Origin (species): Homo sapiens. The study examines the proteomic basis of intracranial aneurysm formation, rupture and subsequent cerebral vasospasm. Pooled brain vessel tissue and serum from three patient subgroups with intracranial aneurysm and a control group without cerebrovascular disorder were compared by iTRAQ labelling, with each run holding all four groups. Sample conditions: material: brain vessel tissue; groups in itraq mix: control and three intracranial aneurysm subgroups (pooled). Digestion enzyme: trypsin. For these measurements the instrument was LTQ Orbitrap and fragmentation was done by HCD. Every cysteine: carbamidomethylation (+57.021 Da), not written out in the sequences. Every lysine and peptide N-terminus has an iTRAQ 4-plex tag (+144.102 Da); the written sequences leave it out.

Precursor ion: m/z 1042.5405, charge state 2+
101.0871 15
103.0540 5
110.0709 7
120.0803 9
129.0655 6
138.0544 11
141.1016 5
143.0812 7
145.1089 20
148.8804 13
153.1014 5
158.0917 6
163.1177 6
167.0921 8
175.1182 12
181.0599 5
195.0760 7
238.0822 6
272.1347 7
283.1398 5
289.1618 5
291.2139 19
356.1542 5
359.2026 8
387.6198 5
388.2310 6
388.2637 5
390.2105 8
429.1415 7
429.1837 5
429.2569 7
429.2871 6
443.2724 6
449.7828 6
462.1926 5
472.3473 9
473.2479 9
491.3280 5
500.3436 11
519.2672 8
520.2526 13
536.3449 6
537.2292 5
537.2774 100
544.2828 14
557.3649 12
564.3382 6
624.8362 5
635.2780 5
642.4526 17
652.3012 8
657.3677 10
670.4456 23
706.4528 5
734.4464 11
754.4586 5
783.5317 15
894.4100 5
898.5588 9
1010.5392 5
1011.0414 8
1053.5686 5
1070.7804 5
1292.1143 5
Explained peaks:
537.2774  y4
670.4456  b4-CH4SO
145.1089  cleaved tag
783.5317  b5-CH4SO
520.2526  y4-NH3
557.3649  b3-CH4SO
175.1182  y1
734.4464  b4
500.3436  b2-CH4SO
120.0803  imm F
898.5588  b6-CH4SO
390.2105  y3
1011.0414  parent-CH4SO^2+i
652.3012  y5
519.2672  y4-H2O
272.1347  y2-NH3
158.0917  y1-NH3
564.3382  b2
536.3449  a2
1010.5392  parent-CH4SO^2
706.4528  a4
289.1618  y2
635.2780  y5-NH3
894.4100  y7
Proposed peptides:
* M[Oxidation]KGLIDEVNQDFTNR (99%)
Elemental formula: C83[13C]6H146N24[15N]2O29S | Monoisotopic mass: 2083.0612 Da | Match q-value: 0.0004 | Protein: Fibrinogen alpha chain (FGA, P02671) | Protein positions: 70-84 | Protein's organism: Homo sapiens | Precursor neutral mass: 2083.066 Da